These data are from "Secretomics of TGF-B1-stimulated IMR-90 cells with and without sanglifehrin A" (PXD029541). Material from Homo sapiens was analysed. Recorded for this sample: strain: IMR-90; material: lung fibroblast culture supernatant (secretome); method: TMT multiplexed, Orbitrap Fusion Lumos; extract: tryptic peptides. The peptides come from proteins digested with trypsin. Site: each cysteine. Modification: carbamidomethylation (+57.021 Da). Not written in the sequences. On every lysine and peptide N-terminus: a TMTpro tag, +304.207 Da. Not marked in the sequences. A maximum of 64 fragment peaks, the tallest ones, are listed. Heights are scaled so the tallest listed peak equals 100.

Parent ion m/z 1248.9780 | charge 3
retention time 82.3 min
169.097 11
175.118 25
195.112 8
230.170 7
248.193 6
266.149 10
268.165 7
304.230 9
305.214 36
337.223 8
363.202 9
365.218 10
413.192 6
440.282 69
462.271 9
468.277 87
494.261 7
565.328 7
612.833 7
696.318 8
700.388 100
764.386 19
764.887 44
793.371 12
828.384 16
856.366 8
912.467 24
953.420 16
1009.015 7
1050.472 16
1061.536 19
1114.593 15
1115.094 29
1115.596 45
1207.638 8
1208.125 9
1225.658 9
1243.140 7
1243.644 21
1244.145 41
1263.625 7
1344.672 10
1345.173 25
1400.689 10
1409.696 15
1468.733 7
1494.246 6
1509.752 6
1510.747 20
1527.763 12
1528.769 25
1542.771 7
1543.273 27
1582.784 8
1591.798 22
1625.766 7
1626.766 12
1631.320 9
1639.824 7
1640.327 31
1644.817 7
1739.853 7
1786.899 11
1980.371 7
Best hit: YPPPAVESDAADIVFLIDSSEGVRPDGFAHIR (fairly confident, 90%)
Mods: only the fixed ones; Calculated mass: 3743.9120 Da; Precursor error: +0.1 ppm; Bond coverage: 9 of 31; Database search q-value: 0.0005; Neutral mass: 3743.912 Da; Order not fixed by the main ion series: P3-D9, A10-D12, I13-D18, S19-E21, G22-R24, P25-D26, G27-I31
Matched peaks: int PA = 169.097; y1 = 175.118; int PP = 195.112; int PPA = 266.149; int PAV = 268.165; tag ion = 305.214; int PPPA = 363.202; int PPAV = 365.218; int GFAH = 413.192; a1 = 440.282; int PPPAV = 462.271; b1 = 468.277; int PPAVE = 494.261; b2 = 565.328; y11++ = 612.833; y6 = 700.388; y14++ = 764.386; y8 = 912.467; y20++ = 1114.593; y20++ M+1 = 1115.094; y20++ M+2 = 1115.596; y23++ = 1243.140; y14-H2O = 1509.752; y14-NH3 = 1510.747; y14 = 1527.763; b27-H2O++ = 1542.771; b27-NH3++ = 1543.273; y15-NH3 = 1625.766; y15-NH3 M+1 = 1626.766